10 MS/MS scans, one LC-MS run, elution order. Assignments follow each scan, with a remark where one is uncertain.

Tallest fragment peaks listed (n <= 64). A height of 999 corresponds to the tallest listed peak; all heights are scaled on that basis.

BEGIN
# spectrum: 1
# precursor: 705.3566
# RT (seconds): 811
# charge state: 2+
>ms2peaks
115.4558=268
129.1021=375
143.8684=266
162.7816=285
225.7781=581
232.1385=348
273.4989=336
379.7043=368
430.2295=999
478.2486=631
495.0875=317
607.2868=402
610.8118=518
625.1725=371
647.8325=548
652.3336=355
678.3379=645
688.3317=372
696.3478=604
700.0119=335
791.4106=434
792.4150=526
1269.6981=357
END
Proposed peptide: STGEK(+114.04)IAETTEK picked at isotope +2 [0.90]
Explained intensity: 33% | Neutral mass: 1408.699 Da (M+2 peak)
Fragment matches:
678.34,y6
478.25,y4
792.42,y7 13C
791.41,y7
607.29,y5
129.10,y1-H2O
652.33,y11-NH3²⁺

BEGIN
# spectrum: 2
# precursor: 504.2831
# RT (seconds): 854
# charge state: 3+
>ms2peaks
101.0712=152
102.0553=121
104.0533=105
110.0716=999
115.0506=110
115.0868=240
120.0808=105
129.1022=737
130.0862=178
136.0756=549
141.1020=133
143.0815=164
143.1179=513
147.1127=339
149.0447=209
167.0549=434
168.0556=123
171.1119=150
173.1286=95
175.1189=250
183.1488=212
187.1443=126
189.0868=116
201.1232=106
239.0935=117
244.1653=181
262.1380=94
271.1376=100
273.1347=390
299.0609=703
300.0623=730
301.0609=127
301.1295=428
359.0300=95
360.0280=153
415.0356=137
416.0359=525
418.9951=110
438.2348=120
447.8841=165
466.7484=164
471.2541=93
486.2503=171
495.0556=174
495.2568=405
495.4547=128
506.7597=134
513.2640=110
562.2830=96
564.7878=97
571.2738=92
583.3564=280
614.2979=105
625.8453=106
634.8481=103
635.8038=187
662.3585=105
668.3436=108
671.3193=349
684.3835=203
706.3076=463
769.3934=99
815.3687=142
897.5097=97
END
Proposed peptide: AAVEK(+114.04)SLNPNKPK picked at isotope +1 [0.70]
Neutral mass: 1509.827 Da (M+1 peak)
Fragment matches:
129.10,y1-H2O
147.11,y1
583.36,y5
115.09,a2
684.38,y11²⁺
244.17,y2
130.09,y1-NH3
143.08,b2
102.06,imm. E
625.85,y10-H2O²⁺
634.85,y10²⁺
897.51,y8

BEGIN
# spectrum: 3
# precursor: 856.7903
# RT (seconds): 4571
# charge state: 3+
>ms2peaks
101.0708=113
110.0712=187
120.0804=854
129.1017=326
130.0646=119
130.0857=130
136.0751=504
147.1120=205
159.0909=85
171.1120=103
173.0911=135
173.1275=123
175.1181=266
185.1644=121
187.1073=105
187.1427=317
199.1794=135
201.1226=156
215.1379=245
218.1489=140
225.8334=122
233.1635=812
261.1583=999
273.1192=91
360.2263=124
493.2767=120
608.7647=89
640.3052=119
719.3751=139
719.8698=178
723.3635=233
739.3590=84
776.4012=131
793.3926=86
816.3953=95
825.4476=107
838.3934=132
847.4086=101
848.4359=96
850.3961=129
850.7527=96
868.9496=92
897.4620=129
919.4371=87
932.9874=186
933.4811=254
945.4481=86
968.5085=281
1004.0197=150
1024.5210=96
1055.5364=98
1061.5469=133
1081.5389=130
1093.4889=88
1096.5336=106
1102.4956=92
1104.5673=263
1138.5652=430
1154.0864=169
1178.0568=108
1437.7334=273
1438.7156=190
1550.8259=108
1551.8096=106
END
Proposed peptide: FLVSNAAAGSVIGK(+114.04)GGSTITEFQAK picked at isotope +1 [0.95]
Explained intensity: 65% | Neutral mass: 2567.349 Da (M+1 peak)
Fragment matches:
261.16,b2
120.08,imm. F
233.16,a2
1138.57,y11
129.10,y1-H2O
187.14,internal TI-CO
968.51,y19²⁺
1437.73,y13
1104.57,y22²⁺
933.48,y18²⁺ 13C
215.14,internal TI
723.36,y6
147.11,y1
932.99,y18²⁺
1154.09,y23²⁺
201.12,y2-NH3
1004.02,y20²⁺
218.15,y2
719.38,y13²⁺
130.09,y1-NH3
1081.54,y10
897.46,y17²⁺
360.23,b3
493.28,y4
101.07,imm. Q
1550.83,y14
825.45,y15²⁺
187.11,internal VS
171.11,internal IG
1024.52,y9
868.95,y16²⁺
273.12,internal SNA

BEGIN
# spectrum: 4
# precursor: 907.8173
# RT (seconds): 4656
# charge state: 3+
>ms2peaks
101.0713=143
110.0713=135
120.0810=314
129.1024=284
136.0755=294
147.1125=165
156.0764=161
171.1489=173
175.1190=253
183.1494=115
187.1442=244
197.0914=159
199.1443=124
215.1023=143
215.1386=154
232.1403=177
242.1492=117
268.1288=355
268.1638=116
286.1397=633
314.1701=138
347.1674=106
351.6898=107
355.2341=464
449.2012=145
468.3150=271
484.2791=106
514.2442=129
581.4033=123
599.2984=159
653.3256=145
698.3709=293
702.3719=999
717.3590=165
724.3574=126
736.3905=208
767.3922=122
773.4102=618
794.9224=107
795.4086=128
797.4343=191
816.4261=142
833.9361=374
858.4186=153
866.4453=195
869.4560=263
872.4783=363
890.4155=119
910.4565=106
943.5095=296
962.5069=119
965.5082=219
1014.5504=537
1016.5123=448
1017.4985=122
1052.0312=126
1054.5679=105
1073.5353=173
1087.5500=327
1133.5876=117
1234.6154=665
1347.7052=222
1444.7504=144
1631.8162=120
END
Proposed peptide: VVDPSSIVSVAPVGGENVAAVAPGMK(+114.04)R picked at isotope +1 [0.90]
Explained intensity: 36% | Neutral mass: 2720.430 Da (M+1 peak)
Fragment matches:
702.37,y5
773.41,y6
1014.55,y9
833.94,y16²⁺
872.48,y7
943.51,y8
698.37,b7
869.46,y17²⁺
175.12,y1
797.43,b8
171.15,a2
314.17,b3
199.14,b2
962.51,y19²⁺
242.15,internal VAA
268.16,internal VAP
351.69,y5²⁺
484.28,internal PSSIV
1054.57,b11

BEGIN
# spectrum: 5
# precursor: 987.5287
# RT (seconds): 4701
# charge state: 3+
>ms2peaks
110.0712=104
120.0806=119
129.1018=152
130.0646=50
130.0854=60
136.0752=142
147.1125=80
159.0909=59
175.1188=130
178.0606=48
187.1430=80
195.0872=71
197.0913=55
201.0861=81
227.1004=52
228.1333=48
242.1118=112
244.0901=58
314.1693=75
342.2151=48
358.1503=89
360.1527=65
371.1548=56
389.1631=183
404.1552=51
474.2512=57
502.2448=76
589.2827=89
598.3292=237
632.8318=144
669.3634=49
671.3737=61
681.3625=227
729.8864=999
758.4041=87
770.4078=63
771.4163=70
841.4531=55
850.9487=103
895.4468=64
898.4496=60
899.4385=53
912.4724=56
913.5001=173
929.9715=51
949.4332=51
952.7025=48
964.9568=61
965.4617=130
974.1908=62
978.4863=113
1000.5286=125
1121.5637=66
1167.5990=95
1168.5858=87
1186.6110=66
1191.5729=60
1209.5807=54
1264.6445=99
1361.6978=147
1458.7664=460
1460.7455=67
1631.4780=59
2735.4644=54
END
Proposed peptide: STAEISPFDLVVK(+114.04)PPPPSAAATAPPTQR picked at isotope +1 [0.99]
Explained intensity: 59% | Neutral mass: 2959.564 Da (M+1 peak)
Fragment matches:
729.89,y15²⁺
1458.77,y15
598.33,y5
681.36,y14²⁺
389.16,b4
1361.70,y14
632.83,y13²⁺
175.12,y1
120.08,imm. F
242.11,b3-H2O
850.95,y16²⁺
1264.64,y13
1167.60,y12
589.28,b6
201.09,internal AE
502.24,b5
314.17,internal AEI
771.42,y7 13C
360.15,internal PFD
895.45,y9-NH3
770.41,y7
671.37,internal PFDLVV
474.25,a5
371.15,b4-H2O
912.47,y9
841.45,y8
669.36,y6

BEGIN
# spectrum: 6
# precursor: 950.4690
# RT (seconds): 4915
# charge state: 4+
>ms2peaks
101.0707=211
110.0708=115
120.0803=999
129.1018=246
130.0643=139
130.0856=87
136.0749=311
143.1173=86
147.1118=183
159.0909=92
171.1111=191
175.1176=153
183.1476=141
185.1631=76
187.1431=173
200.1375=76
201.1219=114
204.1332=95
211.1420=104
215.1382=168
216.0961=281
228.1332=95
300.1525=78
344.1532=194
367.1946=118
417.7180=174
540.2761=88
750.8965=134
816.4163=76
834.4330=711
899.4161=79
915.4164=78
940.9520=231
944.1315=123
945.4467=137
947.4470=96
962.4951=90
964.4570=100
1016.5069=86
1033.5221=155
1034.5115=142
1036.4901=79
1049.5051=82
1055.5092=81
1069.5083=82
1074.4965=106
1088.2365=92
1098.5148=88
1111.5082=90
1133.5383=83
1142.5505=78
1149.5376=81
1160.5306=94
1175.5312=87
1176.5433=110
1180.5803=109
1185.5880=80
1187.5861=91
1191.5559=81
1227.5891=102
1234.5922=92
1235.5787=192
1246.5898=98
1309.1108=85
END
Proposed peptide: SQQPVYLK(+114.04)GEVVSNHDELMSNFFAQPDALAYGK picked at isotope +2 [0.90]
Explained intensity: 54% | Neutral mass: 3797.847 Da (M+2 peak)
Fragment matches:
120.08,imm. F
834.43,y8
136.07,imm. Y
216.10,b2
129.10,y1-H2O
101.07,imm. Q
344.15,b3
1235.58,b21²⁺
147.11,y1
417.72,y8²⁺
1033.52,y10
945.45,precursor-H2O⁴⁺
367.19,y3
110.07,imm. H
1180.58,y11
1227.59,b10-NH3
204.13,y2
962.50,y9
540.28,b5
130.09,y1-NH3
1016.51,y10-NH3
1309.11,b22²⁺
1069.51,b18²⁺
300.15,internal DAL
816.42,b7

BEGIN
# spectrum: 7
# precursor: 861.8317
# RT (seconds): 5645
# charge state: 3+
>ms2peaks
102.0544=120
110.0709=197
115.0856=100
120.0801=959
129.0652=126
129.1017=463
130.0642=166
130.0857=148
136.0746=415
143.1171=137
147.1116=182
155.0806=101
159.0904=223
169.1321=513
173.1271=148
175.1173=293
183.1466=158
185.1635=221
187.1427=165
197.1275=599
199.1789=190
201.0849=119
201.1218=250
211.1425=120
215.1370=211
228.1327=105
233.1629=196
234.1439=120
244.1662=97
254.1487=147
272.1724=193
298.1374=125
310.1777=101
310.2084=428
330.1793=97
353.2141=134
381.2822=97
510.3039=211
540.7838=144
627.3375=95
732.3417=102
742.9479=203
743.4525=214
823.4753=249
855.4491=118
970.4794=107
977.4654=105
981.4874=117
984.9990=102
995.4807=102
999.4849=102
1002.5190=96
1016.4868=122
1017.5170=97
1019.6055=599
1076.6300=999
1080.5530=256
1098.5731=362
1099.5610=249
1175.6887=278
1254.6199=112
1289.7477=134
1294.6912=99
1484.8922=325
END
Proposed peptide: EAK(+114.04)ALGVDTVPVLVGPVSYLLLSK picked at isotope +1 [0.90]
Explained intensity: 47% | Neutral mass: 2582.473 Da (M+1 peak)
Fragment matches:
1076.63,y10
1019.61,y9
129.10,y1-H2O
310.21,internal PVL
136.07,imm. Y
1098.57,b10
1484.89,y14
1175.69,y11
1080.55,b10-H2O
823.48,y7
743.45,y14²⁺ 13C
510.30,y9²⁺
742.95,y14²⁺
147.11,y1
130.09,y1-NH3
254.15,internal VGP
540.78,b10-H2O²⁺
353.21,internal VGPV
102.05,a1
234.14,y2
201.08,b2
981.49,b9-H2O
999.48,b9
1294.69,b12
627.34,b5

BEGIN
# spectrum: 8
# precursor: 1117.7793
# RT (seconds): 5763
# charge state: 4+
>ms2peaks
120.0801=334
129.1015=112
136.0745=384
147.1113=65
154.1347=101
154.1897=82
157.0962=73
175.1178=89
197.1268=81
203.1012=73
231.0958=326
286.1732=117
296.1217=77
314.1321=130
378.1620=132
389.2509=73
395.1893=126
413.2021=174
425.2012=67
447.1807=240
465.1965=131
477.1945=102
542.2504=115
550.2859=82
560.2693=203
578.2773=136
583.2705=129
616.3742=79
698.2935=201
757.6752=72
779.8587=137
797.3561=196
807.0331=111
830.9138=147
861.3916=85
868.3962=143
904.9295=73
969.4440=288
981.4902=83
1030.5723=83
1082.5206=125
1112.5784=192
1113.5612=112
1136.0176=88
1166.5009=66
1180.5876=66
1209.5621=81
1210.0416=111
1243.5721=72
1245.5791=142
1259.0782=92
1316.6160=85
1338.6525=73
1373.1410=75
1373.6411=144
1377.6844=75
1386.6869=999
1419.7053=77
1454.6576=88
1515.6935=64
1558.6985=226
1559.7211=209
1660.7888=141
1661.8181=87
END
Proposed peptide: SPEEVTGEEHGK(+114.04)STLLGFEEFVLDYPSEYITAVDGTYDK picked at isotope +2 [0.90]
Explained intensity: 44% | Neutral mass: 4467.088 Da (M+2 peak)
Fragment matches:
136.07,imm. Y
120.08,imm. F
969.44,y9
1558.70,y14
698.29,y6
797.36,y7
1373.64,b24²⁺ 13C
868.40,y8
1245.58,y11
779.86,y14²⁺
314.13,b3
583.27,y5
1082.52,y10
286.17,internal ITA
542.25,b5
129.10,y1-H2O
477.19,internal YPSE
1259.08,b22²⁺
1136.02,b20²⁺
1454.66,b25²⁺
861.39,y15²⁺
1209.56,b21²⁺
296.12,b3-H2O
1373.14,b24²⁺
904.93,b16²⁺
157.10,a2
757.68,b20³⁺
425.20,y3
147.11,y1

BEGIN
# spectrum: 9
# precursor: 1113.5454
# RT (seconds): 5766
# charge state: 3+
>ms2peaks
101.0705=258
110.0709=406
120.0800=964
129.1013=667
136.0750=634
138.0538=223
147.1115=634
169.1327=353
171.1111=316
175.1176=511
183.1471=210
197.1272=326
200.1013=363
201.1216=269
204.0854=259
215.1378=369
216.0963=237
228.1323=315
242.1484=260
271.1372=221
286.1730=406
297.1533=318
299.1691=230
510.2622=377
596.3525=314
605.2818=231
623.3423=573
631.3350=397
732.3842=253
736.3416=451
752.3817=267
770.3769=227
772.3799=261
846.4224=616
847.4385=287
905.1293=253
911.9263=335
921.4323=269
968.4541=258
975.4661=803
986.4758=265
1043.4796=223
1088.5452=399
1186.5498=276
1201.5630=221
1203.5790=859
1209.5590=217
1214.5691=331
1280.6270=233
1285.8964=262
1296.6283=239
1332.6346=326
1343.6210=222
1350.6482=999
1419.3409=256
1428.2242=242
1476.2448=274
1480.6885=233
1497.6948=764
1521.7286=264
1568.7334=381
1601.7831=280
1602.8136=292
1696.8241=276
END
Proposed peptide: EK(+114.04)GVELSELDEQVAQAFFDLENTNQELK picked at isotope +1 [0.98]
Explained intensity: 58% | Protein's organism: Arabidopsis thaliana | Neutral mass: 3337.614 Da (M+1 peak)
Fragment matches:
1350.65,y11
120.08,imm. F
1203.58,y10
975.47,y8
1497.69,y12
129.10,y1-H2O
147.11,y1
846.42,y7
736.34,b12²⁺
1088.55,y9
631.34,y5
1568.73,y13
510.26,b4-H2O
200.10,internal AQ
911.93,b16-H2O²⁺
1214.57,b10
1332.63,y11-H2O
171.11,internal VA
228.13,internal QV
1696.82,y14
1186.55,y10-NH3
201.12,internal LS
752.38,b6-H2O
986.48,b8
968.45,b8-H2O
101.07,imm. Q
732.38,y6
216.10,internal NT
1480.69,y12-NH3
299.17,internal QVA
1343.62,b11
271.14,internal AQA

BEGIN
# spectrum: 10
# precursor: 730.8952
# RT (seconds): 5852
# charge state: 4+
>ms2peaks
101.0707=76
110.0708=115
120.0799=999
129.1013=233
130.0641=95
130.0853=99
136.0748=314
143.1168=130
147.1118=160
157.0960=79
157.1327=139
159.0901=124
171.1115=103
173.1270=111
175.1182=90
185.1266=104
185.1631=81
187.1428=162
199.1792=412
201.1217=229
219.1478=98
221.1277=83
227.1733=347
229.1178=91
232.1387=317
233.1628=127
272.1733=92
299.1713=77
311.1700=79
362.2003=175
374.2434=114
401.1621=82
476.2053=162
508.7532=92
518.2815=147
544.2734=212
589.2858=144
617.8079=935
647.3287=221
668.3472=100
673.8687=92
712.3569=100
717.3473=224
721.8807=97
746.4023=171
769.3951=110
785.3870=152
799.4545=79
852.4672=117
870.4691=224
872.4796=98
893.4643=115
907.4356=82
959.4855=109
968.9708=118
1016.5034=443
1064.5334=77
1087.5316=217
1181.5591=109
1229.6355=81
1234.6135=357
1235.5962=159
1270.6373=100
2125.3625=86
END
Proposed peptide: VGTLDSLLALGDDLLK(+114.04)SNSFVEGVSQK picked at isotope +1 [0.90]
Explained intensity: 34% | Protein's organism: Arabidopsis thaliana | Neutral mass: 2919.552 Da (M+1 peak)
Fragment matches:
120.08,imm. F
1016.50,y18-H2O²⁺
129.10,a2
647.33,y6
362.20,y3
746.40,y7
147.11,y1
518.28,y5
968.97,y17²⁺
852.47,b9-H2O
893.46,y8
1181.56,y11
668.35,b7-H2O
1270.64,b13
712.36,y12²⁺
130.09,y1-NH3
401.16,internal LGDD
799.45,b8
157.10,b2
101.07,imm. Q

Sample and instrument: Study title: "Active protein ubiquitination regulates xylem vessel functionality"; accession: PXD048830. Origin (species): Arabidopsis thaliana. Conditions of this sample: material: seedling; treatment: dexamethasone (DEX); dose: 10 uM; time: 6 h; medium: Murashige and Skoog medium; extract: ubiquitin remnant (K-ε-GG) peptide immunoprecipitation. Protease: trypsin. Mass spectrometer Q Exactive Plus, fragmentation HCD.